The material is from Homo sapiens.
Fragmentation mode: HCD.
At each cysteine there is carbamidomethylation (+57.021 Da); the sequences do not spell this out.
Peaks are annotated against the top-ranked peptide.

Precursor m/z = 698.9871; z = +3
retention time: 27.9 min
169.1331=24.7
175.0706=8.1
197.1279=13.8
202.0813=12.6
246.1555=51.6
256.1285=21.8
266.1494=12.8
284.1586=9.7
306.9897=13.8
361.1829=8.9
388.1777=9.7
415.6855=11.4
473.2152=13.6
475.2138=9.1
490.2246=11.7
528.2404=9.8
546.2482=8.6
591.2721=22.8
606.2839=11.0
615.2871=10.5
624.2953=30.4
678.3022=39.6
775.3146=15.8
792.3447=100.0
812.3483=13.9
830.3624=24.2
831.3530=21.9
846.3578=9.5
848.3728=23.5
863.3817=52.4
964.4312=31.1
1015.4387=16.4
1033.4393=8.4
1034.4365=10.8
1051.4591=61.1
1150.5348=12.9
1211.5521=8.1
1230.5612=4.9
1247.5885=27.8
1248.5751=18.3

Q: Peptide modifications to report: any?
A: No, none to report.

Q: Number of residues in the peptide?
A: It contains 22 residues.

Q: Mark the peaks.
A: 246.1555 = y_2, 361.1829 = y_3, 490.2246 = y_4, 591.2721 = y_5, 678.3022 = y_6, 792.3447 = y_7, 863.3817 = y_8, 964.4312 = y_9, 1051.4591 = y_10, 1150.5348 = y_11, 1247.5885 = y_12, 624.2953 = y_12²⁺, 175.0706 = b_2, 388.1777 = b_4, 475.2138 = b_5, 546.2482 = b_6, 848.3728 = b_10, 775.3146 = y_7-NH3, 846.3578 = y_8-NH3, 1033.4393 = y_10-H2O, 1034.4365 = y_10-NH3, 1230.5612 = y_12-NH3, 615.2871 = y_12-H2O²⁺, 256.1285 = b_3-H2O, 528.2404 = b_6-H2O, 830.3624 = b_10-H2O, 831.3530 = b_10-NH3, 169.1331 = int. PV-CO, 197.1279 = int. PV, 202.0813 = int. NS, 266.1494 = int. PVS-H2O, 284.1586 = int. PVS

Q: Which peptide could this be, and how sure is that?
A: SSVNSAGSSAPVSTANSTEDAR
Chance of being right: 99%
Close rivals: none

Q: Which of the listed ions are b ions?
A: b2, b4, b5, b6 and b10.

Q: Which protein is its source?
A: Raftlin (RFTN1, Q14699), residues 167 to 188.

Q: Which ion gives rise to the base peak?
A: That peak, m/z 792.3447, is y_7: the last 7 residues (NSTEDAR), charge 1+.